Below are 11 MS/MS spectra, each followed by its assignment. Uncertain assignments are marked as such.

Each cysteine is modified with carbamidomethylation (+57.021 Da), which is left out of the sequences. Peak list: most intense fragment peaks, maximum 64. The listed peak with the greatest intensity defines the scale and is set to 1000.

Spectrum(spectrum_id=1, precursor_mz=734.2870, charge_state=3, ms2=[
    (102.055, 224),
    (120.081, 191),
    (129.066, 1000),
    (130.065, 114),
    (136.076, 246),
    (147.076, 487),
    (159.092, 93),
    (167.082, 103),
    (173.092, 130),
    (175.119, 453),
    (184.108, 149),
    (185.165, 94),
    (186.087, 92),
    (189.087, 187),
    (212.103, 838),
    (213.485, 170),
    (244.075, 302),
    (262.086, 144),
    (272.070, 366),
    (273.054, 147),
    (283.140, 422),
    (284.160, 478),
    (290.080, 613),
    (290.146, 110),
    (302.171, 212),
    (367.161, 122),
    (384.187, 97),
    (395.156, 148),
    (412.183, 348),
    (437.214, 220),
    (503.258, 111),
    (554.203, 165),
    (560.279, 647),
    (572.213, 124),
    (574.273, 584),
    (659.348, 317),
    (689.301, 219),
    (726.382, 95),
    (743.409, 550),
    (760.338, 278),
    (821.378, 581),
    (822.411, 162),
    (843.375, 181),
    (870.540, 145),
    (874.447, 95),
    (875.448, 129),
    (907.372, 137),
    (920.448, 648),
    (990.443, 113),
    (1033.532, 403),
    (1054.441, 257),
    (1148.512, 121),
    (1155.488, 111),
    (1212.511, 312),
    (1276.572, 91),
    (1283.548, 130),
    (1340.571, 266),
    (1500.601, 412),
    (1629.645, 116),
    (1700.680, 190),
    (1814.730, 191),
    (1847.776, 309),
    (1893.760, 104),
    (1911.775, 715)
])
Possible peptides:
1) ECPNAECGAGTFM[Oxidation]AN[Deamidated]HFDR (99%)
Mods: oxidation on M13 and deamidation on N15 | Molecular formula: C89H129N27O33S3 | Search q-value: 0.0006 | Order not shown by the fragments: E1-C2
Annotation:
y17+	1911.775
b2+	290.080
y4+	574.273
y1+	175.119
int PNA	283.140
y13+	1500.601
b2-H2O+	272.070
int PNAE	412.183
y10+	1212.511
y17-CH4SO+	1847.776
y6+	760.338
y12+	1340.571
y8+	1054.441
a1+	102.055
y3+	437.214
y5+	689.301
Imm-F	120.081
y16+	1814.730
y15+	1700.680
y7-CH4SO+	843.375
b5-H2O+	554.203
a2+	262.086
y7+	907.372
y11+	1283.548
b5+	572.213
y10-CH4SO+	1148.512
y14+	1629.645
y8-CH4SO+	990.443
y9+	1155.488
y2+	290.146
y17-H2O+	1893.760
int GAG	186.087
y12-CH4SO+	1276.572

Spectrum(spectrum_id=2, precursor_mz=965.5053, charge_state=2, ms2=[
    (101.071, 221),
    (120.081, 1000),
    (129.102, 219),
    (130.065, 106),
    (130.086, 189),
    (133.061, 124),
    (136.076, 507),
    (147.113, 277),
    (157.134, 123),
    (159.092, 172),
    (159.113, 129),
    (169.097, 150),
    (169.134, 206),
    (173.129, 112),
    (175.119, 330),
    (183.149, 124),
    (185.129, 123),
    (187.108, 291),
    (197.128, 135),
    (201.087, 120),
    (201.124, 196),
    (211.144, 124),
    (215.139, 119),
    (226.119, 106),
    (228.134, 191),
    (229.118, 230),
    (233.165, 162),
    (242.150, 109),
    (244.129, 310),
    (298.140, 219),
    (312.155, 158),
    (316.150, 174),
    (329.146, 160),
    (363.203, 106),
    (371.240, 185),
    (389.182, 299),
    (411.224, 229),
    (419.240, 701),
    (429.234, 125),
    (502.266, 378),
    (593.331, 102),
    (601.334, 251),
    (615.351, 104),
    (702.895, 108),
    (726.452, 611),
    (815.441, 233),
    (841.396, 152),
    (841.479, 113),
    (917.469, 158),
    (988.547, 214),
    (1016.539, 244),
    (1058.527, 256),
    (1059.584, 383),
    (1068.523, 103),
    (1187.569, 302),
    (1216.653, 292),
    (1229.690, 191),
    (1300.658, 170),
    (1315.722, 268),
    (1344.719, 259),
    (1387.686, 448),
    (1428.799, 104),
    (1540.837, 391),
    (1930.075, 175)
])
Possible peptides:
1) DLSLLSLEENPFAEPVR at M+1 (99%)
Mods: none | Molecular formula: C86H137N21O29 | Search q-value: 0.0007 | Order not shown by the fragments: D1-L2, E9-N10, P11-E14, P15-V16
Annotation:
Imm-F	120.081
y12+	1387.686
y1+	175.119
y10+	1187.569
y9+	1058.527
y7+	815.441
b2+	229.118
b4-H2O+	411.224
b3-H2O+	298.140
a2+	201.124
y3+	371.240
b3+	316.150
y11+	1300.658
b4+	429.234

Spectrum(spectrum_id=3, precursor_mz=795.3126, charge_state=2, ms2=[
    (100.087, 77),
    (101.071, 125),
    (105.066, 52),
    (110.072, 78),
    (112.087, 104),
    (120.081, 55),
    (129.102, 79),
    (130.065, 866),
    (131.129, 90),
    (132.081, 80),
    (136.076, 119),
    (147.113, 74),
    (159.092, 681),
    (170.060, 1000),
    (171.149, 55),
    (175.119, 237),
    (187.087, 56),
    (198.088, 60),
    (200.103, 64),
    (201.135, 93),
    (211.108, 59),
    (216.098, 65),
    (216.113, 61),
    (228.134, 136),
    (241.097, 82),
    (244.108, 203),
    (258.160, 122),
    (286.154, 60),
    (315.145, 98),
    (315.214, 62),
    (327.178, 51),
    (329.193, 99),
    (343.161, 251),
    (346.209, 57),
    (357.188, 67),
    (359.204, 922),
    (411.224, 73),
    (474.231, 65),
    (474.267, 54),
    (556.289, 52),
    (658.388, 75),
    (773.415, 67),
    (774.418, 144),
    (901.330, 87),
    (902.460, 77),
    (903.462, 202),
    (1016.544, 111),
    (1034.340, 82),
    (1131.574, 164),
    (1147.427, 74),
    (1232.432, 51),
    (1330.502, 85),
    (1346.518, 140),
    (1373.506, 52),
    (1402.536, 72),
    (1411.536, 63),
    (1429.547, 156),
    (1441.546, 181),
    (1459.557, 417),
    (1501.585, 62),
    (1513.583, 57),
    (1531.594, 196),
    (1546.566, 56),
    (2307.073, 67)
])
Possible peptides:
1) GWAQLYQESDPSR with an iron(III) ion in place of three protons (+52.911 Da) (unlocalised) (85%)
2) another sequence or form (15%)
Source protein: Methylenetetrahydrofolate reductase (LOC107832493, A0A1S4DQY5)
Annotation:
y3+	359.204
Imm-W	159.092
y1+	175.119
b2+	244.108
y11+	1346.518
Imm-Q	101.071
Imm-Y	136.076
Imm-R-NH3	112.087
b3+	315.145
y8+	1034.340
y9+	1147.427
y4+	474.231
a2+	216.113
b5+	556.289

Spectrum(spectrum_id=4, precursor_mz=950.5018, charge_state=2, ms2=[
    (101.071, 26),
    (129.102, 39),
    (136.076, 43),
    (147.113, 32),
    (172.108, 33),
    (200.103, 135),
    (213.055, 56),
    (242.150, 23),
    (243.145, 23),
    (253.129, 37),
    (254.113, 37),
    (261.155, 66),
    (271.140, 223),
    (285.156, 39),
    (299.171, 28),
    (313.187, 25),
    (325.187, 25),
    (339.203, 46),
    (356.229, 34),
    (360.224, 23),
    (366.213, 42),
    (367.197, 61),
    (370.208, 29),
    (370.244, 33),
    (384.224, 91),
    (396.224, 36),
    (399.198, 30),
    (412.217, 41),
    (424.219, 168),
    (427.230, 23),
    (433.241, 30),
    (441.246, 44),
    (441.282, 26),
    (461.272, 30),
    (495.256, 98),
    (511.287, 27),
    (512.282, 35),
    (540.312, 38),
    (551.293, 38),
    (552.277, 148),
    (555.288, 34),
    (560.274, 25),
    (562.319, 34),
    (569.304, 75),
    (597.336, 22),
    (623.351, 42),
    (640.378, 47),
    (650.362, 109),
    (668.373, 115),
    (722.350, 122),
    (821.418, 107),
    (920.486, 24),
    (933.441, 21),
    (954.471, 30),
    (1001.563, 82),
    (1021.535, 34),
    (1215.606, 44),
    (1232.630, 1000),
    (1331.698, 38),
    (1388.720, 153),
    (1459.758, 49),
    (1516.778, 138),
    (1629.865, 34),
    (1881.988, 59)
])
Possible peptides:
1) QAALGAGVPNTVVCTTVNK (75%)
2) another sequence or form (25%)
Annotation:
y11+	1232.630
b3+	271.140
b5-NH3+	424.219
y13+	1388.720
b7-NH3+	552.277
y15+	1516.778
b2+	200.103
y6+	722.350
b8+	668.373
b8-H2O+	650.362
y7+	821.418
b6-NH3+	495.256
b4+	384.224
b7+	569.304
y2+	261.155
b4-NH3+	367.197
y14+	1459.758
a8+	640.378
y11-NH3+	1215.606
b5+	441.246
b4-H2O+	366.213
int VPNT	412.217
int GAGV	285.156
y1-H2O+	129.102
b7-H2O+	551.293
y12+	1331.698
b3-NH3+	254.113
b3-H2O+	253.129
b6+	512.282
y5+	562.319
y9+	1021.535
a4+	356.229
y16+	1629.865
a2+	172.108
y1+	147.113
y4+	461.272
int LGAG	299.171
int PNTVV	511.287
a1+	101.071
int AGVP	325.187
int AALG	313.187
y8+	920.486
y3+	360.224
a3+	243.145
int ALG	242.150

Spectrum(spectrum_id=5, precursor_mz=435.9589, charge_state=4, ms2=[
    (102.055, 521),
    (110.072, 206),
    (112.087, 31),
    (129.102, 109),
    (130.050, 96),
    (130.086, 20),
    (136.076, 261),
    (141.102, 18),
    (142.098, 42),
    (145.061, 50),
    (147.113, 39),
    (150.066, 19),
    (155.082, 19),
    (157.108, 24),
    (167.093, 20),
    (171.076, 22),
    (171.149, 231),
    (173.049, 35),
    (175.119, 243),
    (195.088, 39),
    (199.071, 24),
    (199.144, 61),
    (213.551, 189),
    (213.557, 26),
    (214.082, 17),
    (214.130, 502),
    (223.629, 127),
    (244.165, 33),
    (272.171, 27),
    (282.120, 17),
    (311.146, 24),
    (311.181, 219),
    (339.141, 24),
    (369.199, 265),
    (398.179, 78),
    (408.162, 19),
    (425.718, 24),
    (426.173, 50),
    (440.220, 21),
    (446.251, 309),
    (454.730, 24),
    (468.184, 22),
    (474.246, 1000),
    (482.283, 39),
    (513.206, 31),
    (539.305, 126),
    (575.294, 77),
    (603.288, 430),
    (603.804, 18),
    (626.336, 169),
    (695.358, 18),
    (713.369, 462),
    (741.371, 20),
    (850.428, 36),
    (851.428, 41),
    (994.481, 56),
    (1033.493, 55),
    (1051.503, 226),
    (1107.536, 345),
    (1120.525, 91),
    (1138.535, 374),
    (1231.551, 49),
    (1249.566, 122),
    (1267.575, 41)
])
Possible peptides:
1) RGPYESGSGHSSGLGHR (99%)
Mods: none | Molecular formula: C71H109N27O25 | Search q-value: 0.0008 | Source protein: Hornerin (HRNR, Q86YZ3) | Order not shown by the fragments: R1-G2, S8-G9, G15-H16
Annotation:
b4+	474.246
Imm-E	102.055
b2+	214.130
y7+	713.369
b5+	603.288
y12+	1138.535
a4+	446.251
y3+	369.199
Imm-Y	136.076
y1+	175.119
y11+	1051.503
b3+	311.181
Imm-H	110.072
y6+	626.336
y5+	539.305
y13-H2O+	1249.566
y12-H2O+	1120.525
a5+	575.294
y10+	994.481
y11-H2O+	1033.493
int SG	145.061
y13+	1267.575
int GH	195.088
y4+	482.283
y8+	850.428
Imm-R-NH3	112.087
y1-H2O+	157.108
y8++	425.718
int GSGH	339.141
int GH-CO	167.093
int GP	155.082
y7-H2O+	695.358
int SGH	282.120

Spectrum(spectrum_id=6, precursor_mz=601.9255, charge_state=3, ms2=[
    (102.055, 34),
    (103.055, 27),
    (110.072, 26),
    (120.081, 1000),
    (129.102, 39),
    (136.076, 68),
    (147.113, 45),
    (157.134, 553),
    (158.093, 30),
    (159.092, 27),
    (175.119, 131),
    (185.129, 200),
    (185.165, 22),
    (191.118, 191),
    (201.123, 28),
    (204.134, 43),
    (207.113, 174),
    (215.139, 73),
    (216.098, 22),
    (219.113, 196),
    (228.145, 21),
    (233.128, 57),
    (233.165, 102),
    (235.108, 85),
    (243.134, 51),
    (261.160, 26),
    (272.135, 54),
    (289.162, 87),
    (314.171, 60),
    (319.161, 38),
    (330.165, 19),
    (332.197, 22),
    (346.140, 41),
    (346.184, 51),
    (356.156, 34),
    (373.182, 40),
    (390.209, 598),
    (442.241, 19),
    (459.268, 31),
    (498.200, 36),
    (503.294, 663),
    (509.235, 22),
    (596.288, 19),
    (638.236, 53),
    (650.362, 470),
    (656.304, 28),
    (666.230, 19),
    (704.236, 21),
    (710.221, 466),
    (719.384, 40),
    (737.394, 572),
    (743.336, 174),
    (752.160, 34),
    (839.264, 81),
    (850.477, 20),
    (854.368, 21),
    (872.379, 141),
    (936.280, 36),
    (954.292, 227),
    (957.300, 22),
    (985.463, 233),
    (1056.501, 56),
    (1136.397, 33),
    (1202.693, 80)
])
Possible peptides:
1) AIELDDEDISFITNR, carrying an iron(III) ion in place of three protons (+52.911 Da) at an undetermined site (90%)
Annotation:
Imm-F	120.081
y4+	503.294
y3+	390.209
y6+	737.394
a2+	157.134
y5+	650.362
b6+	710.221
b8+	954.292
b2+	185.129
int SF-CO	207.113
y1+	175.119
int FI-CO	233.165
y2+	289.162
int SF	235.108
b7+	839.264
int IT	215.139
b3+	314.171
y2-NH3+	272.135
int IE	243.134
y6-H2O+	719.384
y3-NH3+	373.182
b8-H2O+	936.280
Imm-E	102.055
b10-H2O+	1136.397
y1-NH3+	158.093
int IS	201.123
int FI	261.160
int TN	216.098
y7+	850.477
y10-H2O++	596.288

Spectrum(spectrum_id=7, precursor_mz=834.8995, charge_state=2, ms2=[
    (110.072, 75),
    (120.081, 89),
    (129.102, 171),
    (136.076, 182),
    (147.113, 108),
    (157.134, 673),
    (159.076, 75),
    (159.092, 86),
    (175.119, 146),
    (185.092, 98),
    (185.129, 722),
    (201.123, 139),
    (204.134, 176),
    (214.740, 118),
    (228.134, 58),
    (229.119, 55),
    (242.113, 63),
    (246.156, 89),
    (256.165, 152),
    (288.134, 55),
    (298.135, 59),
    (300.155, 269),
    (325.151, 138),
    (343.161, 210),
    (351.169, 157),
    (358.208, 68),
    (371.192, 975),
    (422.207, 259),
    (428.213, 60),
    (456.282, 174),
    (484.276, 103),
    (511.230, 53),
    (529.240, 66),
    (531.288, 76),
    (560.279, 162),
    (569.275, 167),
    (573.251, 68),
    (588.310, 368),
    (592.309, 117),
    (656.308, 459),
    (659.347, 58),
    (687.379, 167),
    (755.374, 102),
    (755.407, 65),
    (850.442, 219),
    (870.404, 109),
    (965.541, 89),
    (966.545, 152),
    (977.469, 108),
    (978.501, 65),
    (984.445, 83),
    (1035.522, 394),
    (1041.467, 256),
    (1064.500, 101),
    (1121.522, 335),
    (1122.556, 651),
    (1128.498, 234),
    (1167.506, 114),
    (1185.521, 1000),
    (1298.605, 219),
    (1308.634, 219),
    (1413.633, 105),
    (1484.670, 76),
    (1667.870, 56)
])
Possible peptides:
1) AIADIGSGNDVSFAM[Oxidation]GK (75%)
2) another sequence or form (25%)
Annotation:
y12+	1185.521
b4+	371.192
b2+	185.129
a2+	157.134
y6+	656.308
y12-CH4SO+	1121.522
int IAD	300.155
y4+	422.207
y10+	1041.467
y11+	1128.498
y13+	1298.605
y2+	204.134
a5+	456.282
y1-H2O+	129.102
y5+	569.275
y3+	351.169
b3+	256.165
int DI-CO	201.123
y6-CH4SO+	592.309
y12-H2O+	1167.506
y8+	870.404
y10-CH4SO+	977.469
y1+	147.113
y14+	1413.633
b5+	484.276
y7+	755.374
y11-CH4SO+	1064.500
Imm-F	120.081
y9+	984.445
y15+	1484.670
y4-CH4SO+	358.208
int DI	229.119

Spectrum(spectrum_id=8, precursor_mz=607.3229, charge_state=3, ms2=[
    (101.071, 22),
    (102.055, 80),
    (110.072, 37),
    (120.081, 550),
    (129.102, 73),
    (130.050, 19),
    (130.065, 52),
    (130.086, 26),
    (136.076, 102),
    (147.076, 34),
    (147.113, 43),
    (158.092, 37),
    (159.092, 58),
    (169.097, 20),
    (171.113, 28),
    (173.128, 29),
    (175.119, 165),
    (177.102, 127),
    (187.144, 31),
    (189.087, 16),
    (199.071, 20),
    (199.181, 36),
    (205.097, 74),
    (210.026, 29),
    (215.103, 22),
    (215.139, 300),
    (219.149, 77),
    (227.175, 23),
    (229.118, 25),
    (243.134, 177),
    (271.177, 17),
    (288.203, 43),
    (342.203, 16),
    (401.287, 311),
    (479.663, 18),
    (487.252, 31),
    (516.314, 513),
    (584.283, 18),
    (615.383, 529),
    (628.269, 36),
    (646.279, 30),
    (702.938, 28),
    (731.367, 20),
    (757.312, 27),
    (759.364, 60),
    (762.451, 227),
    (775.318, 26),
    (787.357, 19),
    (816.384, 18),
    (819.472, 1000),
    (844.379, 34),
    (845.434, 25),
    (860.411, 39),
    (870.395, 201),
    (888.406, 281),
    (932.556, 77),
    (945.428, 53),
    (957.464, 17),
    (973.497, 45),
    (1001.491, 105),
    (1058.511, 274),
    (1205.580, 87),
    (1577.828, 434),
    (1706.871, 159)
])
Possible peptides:
1) LEGERDSTLGFVDLLR (75%)
2) another sequence or form (25%)
Annotation:
y7+	819.472
Imm-F	120.081
y5+	615.383
y4+	516.314
y14+	1577.828
y3+	401.287
a2+	215.139
b8+	888.406
b10+	1058.511
y6+	762.451
b8-H2O+	870.395
b2+	243.134
y1+	175.119
y15+	1706.871
int GF-CO	177.102
b9+	1001.491
b11+	1205.580
Imm-E	102.055
y8+	932.556
int GF	205.097
a7+	759.364
a9+	973.497
y2+	288.203
a8+	860.411
y1-NH3+	158.092
int LL-CO	199.181
int LG	171.113
int DL	229.118
int LL	227.175
int VD	215.103
b7+	787.357
y2-NH3+	271.177
int DLL	342.203
int ST	189.087

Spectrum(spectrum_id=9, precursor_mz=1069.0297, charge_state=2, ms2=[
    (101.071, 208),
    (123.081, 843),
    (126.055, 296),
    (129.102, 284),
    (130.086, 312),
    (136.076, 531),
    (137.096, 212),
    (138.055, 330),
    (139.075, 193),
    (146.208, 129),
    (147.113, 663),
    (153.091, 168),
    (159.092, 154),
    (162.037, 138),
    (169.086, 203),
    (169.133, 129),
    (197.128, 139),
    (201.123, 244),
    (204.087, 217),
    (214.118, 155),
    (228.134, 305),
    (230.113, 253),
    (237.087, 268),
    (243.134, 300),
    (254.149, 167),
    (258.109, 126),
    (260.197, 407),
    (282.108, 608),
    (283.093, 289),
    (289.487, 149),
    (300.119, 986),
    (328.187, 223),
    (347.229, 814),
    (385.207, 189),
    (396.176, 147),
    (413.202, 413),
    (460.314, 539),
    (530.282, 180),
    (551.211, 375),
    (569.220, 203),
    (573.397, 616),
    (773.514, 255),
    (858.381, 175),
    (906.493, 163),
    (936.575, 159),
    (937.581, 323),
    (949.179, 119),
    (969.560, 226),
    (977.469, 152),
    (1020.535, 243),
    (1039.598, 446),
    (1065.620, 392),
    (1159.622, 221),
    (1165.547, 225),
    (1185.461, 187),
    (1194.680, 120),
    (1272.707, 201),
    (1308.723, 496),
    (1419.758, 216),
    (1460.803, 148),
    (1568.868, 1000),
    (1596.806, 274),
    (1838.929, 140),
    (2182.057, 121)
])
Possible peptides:
1) [Acetyl]-QEIECQNQEYSLLLSIK (70%)
2) another sequence or form (30%)
Annotation:
b2+	300.119
y3+	347.229
y1+	147.113
y5+	573.397
b2-H2O+	282.108
y4+	460.314
Imm-Y	136.076
b3+	413.202
y2+	260.197
y9+	1065.620
y1-NH3+	130.086
b2-NH3+	283.093
y1-H2O+	129.102
y7+	773.514
Imm-Q	101.071
a3+	385.207
y8+	936.575
b3-NH3+	396.176

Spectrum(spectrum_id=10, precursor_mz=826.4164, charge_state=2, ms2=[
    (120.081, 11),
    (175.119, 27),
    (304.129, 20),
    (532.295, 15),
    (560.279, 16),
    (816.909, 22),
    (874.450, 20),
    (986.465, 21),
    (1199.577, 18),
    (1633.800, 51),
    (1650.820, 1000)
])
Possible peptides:
1) FSSINVENVESNRR at M+1 (60%)
2) another sequence or form (40%)
Annotation:
p+	1650.820
y1+	175.119
p-H2O++	816.909
y8-NH3+	986.465
y7+	874.450
b3-H2O+	304.129
y10-NH3+	1199.577
y4+	532.295
Imm-F	120.081

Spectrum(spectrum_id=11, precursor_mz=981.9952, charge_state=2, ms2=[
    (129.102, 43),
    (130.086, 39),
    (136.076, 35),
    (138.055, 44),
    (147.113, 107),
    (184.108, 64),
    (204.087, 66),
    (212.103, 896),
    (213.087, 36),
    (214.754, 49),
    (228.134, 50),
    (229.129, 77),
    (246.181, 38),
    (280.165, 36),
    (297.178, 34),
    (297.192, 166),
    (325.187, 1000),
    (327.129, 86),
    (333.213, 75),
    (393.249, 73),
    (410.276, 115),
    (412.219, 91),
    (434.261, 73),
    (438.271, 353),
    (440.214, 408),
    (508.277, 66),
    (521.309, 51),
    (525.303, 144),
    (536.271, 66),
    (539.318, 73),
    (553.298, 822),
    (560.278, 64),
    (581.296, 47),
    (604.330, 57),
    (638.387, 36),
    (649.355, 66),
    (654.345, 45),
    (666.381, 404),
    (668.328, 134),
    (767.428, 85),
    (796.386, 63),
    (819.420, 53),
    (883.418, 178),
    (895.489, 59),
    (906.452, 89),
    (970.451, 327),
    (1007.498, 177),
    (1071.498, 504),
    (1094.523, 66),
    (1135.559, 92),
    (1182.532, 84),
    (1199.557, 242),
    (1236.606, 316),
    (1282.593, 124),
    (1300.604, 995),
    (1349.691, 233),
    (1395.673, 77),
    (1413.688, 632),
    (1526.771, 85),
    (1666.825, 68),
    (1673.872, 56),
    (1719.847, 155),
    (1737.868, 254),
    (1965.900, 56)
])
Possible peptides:
1) KPAEIVAPKESERQLSK + an iron(III) ion in place of three protons (+52.911 Da) (site open) (35%)
2) another sequence or form (65%)
Annotation:
b3+	297.192
y1+	147.113
b5+	539.318
b5-H2O+	521.309
y1-H2O+	129.102
y1-NH3+	130.086
b6+	638.387
b3-NH3+	280.165

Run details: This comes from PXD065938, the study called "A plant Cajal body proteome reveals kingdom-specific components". Biological source: Nicotiana benthamiana. The study isolates plant Cajal bodies from Nicotiana benthamiana leaves by fluorescence-activated nuclei and particle sorting of coilin-GFP-labelled particles and profiles them by label-free proteomics against nuclear input and negative-control samples. TurboID proximity labelling with Cajal body proteins as baits, against free TurboID, complements the isolated proteome. The deposited runs are search-engine peak list partitions, each pooling spectra from all samples of one experiment. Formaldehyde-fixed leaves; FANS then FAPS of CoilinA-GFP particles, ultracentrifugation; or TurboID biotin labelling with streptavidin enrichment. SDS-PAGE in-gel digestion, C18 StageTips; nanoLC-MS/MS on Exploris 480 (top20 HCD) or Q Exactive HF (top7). Digestion was done with trypsin. Fragment m/z values are singly charged equivalents where a charge could be assigned, and as recorded otherwise.